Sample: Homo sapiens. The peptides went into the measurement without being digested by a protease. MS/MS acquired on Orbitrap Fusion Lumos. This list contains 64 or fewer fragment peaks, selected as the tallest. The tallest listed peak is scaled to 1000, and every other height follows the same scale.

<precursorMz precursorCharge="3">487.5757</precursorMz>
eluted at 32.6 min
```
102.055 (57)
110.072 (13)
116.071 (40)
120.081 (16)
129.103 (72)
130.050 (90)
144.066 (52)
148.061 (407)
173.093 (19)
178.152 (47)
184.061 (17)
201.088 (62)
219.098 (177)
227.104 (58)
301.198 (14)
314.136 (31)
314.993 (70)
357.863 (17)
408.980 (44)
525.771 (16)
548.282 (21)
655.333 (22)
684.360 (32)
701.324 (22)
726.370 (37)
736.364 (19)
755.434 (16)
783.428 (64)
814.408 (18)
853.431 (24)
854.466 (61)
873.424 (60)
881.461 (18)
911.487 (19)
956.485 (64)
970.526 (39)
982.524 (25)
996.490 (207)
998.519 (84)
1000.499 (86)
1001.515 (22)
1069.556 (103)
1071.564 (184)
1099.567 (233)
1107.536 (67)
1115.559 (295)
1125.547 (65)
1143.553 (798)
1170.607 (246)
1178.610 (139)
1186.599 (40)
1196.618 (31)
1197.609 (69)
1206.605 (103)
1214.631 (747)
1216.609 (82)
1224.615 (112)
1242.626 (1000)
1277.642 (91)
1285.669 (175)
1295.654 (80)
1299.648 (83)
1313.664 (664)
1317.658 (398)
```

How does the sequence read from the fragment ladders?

Precursor m/z = 487.5757, charge = 3+, neutral mass = 1459.705 Da.

y ladder (C-terminus first), start = water + proton (19.018):
y1 148.061: +129.043 = E
y2 219.098: +71.037 = A
y(n) 736.364: +517.266 = a gap, left open
y(n) 873.424: +137.060 = H
y(n) 1001.515: +128.091 = K
y(n) 1216.609: +215.094 = maybe N + T, or Q + S; order not shown
y(n) 1317.658: +101.049 = T
What is left from the last y ion to MH+: 143.05 = T with the terminal +42.01

Reading from the N-terminal end, the b series starts at a proton (1.007):
b1 144.066: +143.059 = T with the terminal +42.01
b(n) 881.461: +737.395 = a gap, left open
b(n) 996.490: +115.029 = D
b(n) 1143.553: +147.063 = F
b(n) 1242.626: +99.073 = V
b(n) 1313.664: +71.038 = A
(MH+ - H2O) less the final b ion: 129.04 = E

Across the two ladders, b 881.461 to the complement of y 736.364: 156.11 = R

So far the sequence reads (+42.01)-TT(215.094 Da)KHRDFVAE, with masses in place of the unread parts.

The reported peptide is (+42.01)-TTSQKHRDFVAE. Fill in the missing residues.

The gap of 215.094 is SQ, calculated 215.091.
The whole peptide comes to 1459.706 Da, against 1459.705 measured.

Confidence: very strong, 99%
Annotated peaks: y1+ (148.061); y2+ (219.098); y6+ (736.364); y7+ (873.424); y8+ (1001.515); y10+ (1216.609); y11+ (1317.658); b1+ (144.066); b7+ (881.461); b8+ (996.490); b9+ (1143.553); b10+ (1242.626); b11+ (1313.664); y1-H2O+ (130.050); y2-H2O+ (201.088); y11-H2O+ (1299.648); b2-H2O+ (227.104); b3-H2O+ (314.136); b9-H2O+ (1125.547); b10-H2O+ (1224.615); b11-H2O+ (1295.654); a1+ (116.071); a9+ (1115.559); a10+ (1214.631); a11+ (1285.669); imm. E (102.055); imm. H (110.072); imm. F (120.081)